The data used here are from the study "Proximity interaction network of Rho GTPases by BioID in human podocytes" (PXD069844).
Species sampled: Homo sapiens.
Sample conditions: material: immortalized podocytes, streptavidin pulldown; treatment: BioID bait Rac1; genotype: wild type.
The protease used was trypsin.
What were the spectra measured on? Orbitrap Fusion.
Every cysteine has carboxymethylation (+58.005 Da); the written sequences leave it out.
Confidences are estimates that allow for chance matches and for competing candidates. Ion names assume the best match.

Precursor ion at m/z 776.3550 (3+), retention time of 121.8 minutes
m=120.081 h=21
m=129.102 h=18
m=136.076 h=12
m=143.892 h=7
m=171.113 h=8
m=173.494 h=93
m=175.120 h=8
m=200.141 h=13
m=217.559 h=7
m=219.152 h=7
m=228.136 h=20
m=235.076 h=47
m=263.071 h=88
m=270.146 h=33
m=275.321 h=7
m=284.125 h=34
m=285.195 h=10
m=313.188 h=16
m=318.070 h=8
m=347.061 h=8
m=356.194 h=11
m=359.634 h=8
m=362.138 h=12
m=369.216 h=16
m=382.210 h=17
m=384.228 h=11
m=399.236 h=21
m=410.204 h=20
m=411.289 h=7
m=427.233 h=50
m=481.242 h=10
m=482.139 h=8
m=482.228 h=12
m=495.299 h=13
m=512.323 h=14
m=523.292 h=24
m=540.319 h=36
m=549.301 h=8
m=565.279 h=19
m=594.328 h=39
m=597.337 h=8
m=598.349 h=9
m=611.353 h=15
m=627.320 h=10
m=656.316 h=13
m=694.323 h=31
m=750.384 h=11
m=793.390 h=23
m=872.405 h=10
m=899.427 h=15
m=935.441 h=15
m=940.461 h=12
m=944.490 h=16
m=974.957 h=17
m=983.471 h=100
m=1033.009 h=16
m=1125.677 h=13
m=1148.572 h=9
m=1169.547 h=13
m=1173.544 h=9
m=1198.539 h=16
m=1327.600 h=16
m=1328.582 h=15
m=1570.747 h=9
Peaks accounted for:
175.120,y1+ +R
565.279,y4+ +EFN
694.323,y5+ +E
793.390,y6+ +V
940.461,y7+ +F
1198.539,y9+ +EE
1327.600,y10+ +E
899.427,y14++
983.471,y16++ +PA
1033.009,y17++ +V
263.071,b2+ +TC
362.138,b3+ +V
974.957,y16-NH3++
235.076,a2+
284.125,internal-PAD
120.081,immonium F
Candidate: TCVPADINKEEEFVEEFNR [99%]
Mods: only the fixed ones | Calculated mass: 2326.0423 Da | Error: +0.4 ppm | Bonds covered: 10 of 18 | Taxon: Homo sapiens | Precursor neutral mass: 2326.043 Da | Stretches of unproven order: T1-C2, P4-A5, D6-K9, E16-N18